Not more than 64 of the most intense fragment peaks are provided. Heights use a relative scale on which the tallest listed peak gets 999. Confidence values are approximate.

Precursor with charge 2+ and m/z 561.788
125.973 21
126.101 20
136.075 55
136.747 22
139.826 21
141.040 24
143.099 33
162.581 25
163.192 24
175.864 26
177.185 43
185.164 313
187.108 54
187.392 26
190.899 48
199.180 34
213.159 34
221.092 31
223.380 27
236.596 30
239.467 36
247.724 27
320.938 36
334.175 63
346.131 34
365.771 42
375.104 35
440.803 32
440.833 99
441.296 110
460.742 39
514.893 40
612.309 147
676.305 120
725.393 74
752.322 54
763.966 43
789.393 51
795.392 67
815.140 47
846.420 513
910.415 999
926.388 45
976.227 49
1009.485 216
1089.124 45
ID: IVDVM(+15.99)DSLSK (0.80)
Neutral mass: 1121.561 Da
Explained peaks: 185.16 a2, 213.16 b2, 795.39 y7, 846.42 y8-CH4SO, 910.42 y8, 1009.49 y9

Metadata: This sample is of Arabidopsis thaliana origin. Sample conditions: strain: Col-0; extract: anti-YFP co-immunoprecipitate. The digestion used trypsin. Instrument for these spectra: Q Exactive. Fragment m/z values are singly charged equivalents where a charge could be assigned, and as recorded otherwise.